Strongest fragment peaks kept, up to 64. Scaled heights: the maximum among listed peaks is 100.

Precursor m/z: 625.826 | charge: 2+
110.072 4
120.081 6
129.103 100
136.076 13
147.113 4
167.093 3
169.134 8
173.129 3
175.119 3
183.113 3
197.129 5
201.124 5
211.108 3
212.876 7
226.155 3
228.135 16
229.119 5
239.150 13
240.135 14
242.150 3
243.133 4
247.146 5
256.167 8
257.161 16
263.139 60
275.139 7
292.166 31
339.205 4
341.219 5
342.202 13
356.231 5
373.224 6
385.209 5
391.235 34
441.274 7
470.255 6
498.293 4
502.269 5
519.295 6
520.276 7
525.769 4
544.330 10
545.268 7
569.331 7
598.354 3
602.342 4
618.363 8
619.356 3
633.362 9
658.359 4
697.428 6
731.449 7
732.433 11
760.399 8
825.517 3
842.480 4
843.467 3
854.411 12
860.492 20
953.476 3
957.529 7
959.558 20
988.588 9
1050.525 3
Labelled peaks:
mz,ion
147.113,y1
854.411,y8
953.476,y9
1050.525,y10
525.769,y10^2
201.124,b2
129.103,y1-H2O
183.113,b2-H2O
173.129,a2
120.081,imm F
Rank 1: VTPVFDTAMAAK (prob. 80%) / something else (prob. 20%)
Precursor neutral mass: 1249.637 Da

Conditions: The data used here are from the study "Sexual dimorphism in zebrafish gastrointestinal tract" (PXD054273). Sample: Danio rerio. Recorded for this sample: material: gastrointestinal tract. enzyme=trypsin. The fragmentation method was HCD, and the measurements were made on Q Exactive HF.